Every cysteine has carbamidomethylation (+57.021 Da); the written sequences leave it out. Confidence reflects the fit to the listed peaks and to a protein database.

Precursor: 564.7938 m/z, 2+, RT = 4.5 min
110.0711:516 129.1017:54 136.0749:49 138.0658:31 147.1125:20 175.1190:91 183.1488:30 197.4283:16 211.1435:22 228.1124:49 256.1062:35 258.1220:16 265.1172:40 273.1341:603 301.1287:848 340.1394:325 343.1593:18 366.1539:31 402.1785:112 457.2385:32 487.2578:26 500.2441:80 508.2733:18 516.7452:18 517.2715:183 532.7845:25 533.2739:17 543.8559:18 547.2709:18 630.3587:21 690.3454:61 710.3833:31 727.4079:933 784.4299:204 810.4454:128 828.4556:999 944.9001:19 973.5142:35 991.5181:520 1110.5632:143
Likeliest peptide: HYTPLPSASR
Estimated confidence: very high
Elemental formula: C50H77N15O15; Cleavages seen: 6 of 9; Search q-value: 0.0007; Order taken from the database: P6-S9
Fragment matches: 110.0711: Imm-H, 136.0749: Imm-Y, 175.1190: y(1), 183.1488: int(PL-CO), 211.1435: int(PL), 265.1172: int(YT), 273.1341: a(2), 301.1287: b(2), 343.1593: int(PSAS), 402.1785: b(3), 487.2578: y(9)-H2O++, 500.2441: y(5)-NH3, 517.2715: y(5), 630.3587: y(6), 710.3833: y(7)-NH3, 727.4079: y(7), 810.4454: y(8)-H2O, 828.4556: y(8), 973.5142: y(9)-H2O, 991.5181: y(9)

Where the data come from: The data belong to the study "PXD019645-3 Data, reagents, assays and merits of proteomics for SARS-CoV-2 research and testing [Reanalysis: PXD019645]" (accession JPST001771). Experimental condition: material: cells. Proteolysis was carried out with trypsin. The instrument was Orbitrap Fusion Lumos.